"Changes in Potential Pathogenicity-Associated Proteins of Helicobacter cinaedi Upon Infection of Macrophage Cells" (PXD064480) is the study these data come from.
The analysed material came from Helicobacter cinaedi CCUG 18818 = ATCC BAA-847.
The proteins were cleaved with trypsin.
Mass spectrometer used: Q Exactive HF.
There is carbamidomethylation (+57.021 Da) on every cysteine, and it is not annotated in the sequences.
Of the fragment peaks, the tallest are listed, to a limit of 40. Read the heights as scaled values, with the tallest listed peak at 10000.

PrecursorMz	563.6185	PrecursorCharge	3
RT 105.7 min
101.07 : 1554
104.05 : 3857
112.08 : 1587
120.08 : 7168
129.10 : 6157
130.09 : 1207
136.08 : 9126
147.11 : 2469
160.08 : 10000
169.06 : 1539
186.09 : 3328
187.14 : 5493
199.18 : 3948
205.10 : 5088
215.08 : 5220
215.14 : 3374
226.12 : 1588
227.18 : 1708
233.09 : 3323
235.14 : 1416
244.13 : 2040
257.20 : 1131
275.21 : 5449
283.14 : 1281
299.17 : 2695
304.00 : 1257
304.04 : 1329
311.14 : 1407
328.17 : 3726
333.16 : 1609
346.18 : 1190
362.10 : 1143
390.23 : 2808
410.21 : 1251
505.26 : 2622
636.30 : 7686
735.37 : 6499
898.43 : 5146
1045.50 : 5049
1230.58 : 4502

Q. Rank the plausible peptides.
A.
- MTLLGQFYVMDDKK (prob. 0.99)

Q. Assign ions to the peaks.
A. 147.11 [y1 +K], 275.21 [y2 +K], 390.23 [y3 +D], 505.26 [y4 +D], 636.30 [y5 +M], 735.37 [y6 +V], 898.43 [y7 +Y], 1045.50 [y8 +F], 1230.58 [y10 +GQ], 233.09 [b2 +MT], 346.18 [b3 +L], 129.10 [y1-H2O], 130.09 [y1-NH3], 257.20 [y2-H2O], 244.13 [y4-H2O²⁺], 215.08 [b2-H2O], 328.17 [b3-H2O], 205.10 [a2], 186.09 [internal-GQ], 187.14 [internal-TL-CO], 199.18 [internal-LL-CO], 215.14 [internal-TL], 227.18 [internal-LL], 283.14 [internal-FY-CO], 299.17 [internal-LGQ], 311.14 [internal-FY], 333.16 [internal-GQF], 362.10 [internal-MDD], 410.21 [internal-FYV], 101.07 [immonium Q], 104.05 [immonium M], 120.08 [immonium F], 136.08 [immonium Y]

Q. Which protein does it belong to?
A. Elongation factor Ts (tsf, A0AAI8QG51), residues 295 to 308.

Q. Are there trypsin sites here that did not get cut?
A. The chain stayed uncut after K13, which makes 1.